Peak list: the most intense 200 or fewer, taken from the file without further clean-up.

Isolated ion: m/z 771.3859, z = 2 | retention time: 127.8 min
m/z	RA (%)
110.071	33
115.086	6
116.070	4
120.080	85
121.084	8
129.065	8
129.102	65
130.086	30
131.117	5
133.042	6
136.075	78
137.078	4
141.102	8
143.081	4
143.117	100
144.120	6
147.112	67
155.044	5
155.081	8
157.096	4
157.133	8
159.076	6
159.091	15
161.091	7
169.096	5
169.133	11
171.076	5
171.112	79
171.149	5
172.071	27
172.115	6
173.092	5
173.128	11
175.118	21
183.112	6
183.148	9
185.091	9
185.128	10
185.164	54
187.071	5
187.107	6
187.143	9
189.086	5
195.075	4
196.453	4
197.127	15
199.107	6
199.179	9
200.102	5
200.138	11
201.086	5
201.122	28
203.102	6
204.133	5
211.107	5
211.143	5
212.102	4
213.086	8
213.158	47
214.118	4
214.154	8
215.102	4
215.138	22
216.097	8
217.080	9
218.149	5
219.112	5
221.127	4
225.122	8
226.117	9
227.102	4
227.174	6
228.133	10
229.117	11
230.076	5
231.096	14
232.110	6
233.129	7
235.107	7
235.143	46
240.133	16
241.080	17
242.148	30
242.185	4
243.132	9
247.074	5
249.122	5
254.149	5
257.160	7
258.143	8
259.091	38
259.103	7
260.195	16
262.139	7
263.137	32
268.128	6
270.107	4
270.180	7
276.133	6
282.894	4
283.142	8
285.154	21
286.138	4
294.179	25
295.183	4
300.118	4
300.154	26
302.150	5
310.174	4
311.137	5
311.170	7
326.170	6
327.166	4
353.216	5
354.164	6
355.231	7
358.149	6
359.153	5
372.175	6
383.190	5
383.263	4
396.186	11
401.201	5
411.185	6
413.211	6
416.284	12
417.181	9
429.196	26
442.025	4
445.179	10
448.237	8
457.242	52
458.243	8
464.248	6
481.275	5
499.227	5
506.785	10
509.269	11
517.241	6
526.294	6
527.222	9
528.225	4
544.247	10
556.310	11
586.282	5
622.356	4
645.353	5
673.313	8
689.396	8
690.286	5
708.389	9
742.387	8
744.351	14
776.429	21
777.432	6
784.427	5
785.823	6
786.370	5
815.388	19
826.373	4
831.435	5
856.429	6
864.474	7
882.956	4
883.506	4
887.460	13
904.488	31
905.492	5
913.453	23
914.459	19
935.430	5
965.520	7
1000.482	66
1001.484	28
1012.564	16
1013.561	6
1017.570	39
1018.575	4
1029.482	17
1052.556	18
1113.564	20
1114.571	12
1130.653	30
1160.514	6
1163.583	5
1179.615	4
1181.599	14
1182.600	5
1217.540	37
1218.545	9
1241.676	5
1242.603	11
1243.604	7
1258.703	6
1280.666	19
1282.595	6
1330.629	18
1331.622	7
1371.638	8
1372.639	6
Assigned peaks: 147.112 (y(1) +K); 294.179 (y(2) +F); 457.242 (y(3) +Y); 556.310 (y(4) +V); 742.387 (y(5) +W); 856.429 (y(6) +N); 913.453 (y(7) +G); 1000.482 (y(8) +S); 1113.564 (y(9) +I); 1242.603 (y(10) +E); 1371.638 (y(11) +E); 171.112 (b(2) +GI); 300.154 (b(3) +E); 429.196 (b(4) +E); 129.102 (y(1)-H2O); 130.086 (y(1)-NH3); 411.185 (b(4)-H2O); 143.117 (a(2)); 401.201 (a(4)); 240.133 (ISG-H2O internal); 258.143 (ISG internal); 259.103 (SGN internal); 354.164 (IEE-H2O internal); 358.149 (GNW internal); 372.175 (IEE internal); 445.179 (SGNW internal); 120.080 (F immonium); 136.075 (Y immonium); 159.091 (W immonium); 121.084 (F immonium M+1); 137.078 (Y immonium M+1); 144.120 (a(2) M+1); 172.115 (b(2) M+1); 295.183 (y(2) M+1); 458.243 (y(3) M+1); 914.459 (y(7) M+1); 1001.484 (y(8) M+1); 1114.571 (y(9) M+1); 1243.604 (y(10) M+1); 1372.639 (y(11) M+1)
Possible identities:
1. GIEEISGNWVYFK | near certain
Molecular formula: C73H104N16O21 | Theoretical neutral mass: 1540.7562 Da | Backbone bonds with an ion: 11 of 12 | Species: Sparus aurata

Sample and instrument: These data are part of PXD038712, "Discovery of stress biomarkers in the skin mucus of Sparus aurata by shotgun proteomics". This one is from Sparus aurata. Experimental condition: material: skin mucus; treatment: hypoxia. Peptides were generated by digestion with trypsin. The mass spectrometer was Q Exactive.